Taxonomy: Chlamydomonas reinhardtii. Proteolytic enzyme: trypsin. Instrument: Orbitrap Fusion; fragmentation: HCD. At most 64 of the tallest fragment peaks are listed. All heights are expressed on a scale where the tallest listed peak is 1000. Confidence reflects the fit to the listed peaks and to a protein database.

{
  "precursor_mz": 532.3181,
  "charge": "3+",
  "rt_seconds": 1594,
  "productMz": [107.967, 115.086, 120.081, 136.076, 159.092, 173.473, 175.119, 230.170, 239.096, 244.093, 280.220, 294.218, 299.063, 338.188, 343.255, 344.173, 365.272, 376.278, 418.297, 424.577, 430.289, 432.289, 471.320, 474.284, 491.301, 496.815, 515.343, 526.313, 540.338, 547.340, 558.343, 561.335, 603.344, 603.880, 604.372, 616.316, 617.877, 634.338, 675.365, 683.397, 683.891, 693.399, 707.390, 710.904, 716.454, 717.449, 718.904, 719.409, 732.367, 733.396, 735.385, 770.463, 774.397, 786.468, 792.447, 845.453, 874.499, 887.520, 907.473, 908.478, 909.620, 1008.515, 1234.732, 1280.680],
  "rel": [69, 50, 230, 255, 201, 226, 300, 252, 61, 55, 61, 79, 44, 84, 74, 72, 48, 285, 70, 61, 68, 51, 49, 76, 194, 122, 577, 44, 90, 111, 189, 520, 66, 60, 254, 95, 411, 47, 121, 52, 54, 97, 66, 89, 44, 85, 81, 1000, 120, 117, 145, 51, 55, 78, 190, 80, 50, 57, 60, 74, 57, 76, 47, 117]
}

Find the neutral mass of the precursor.
1593.932 Da [(m/z − 1.00728) × 3].

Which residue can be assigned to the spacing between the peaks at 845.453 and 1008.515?
The separation is 163.062, consistent with tyrosine (Y) at residue mass 163.063.

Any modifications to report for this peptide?
Yes. What should be reported: a TMT 6/10/11-plex tag on the N-terminus and a TMT 6/10/11-plex tag on K1.

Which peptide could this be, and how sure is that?
[+229.1629]-K[+229.1629]YIEELWR
Probability correct: 0.99

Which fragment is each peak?
136.076 immonium Y, 159.092 immonium W, 175.119 y1, 230.170 cleaved tag, 294.218 b1²⁺, 344.173 y2-NH3, 432.289 b3²⁺, 474.284 y3, 496.815 b4²⁺, 526.313 precursor-H2O³⁺, 561.335 b5²⁺, 617.877 b6²⁺, 732.367 y5, 845.453 y6, 1008.515 y7, 1234.732 b6

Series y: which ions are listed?
y1, y3, y5, y6 and y7.

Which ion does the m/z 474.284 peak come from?
m/z 474.284 is y3: the last 3 residues (LWR), charge 1+.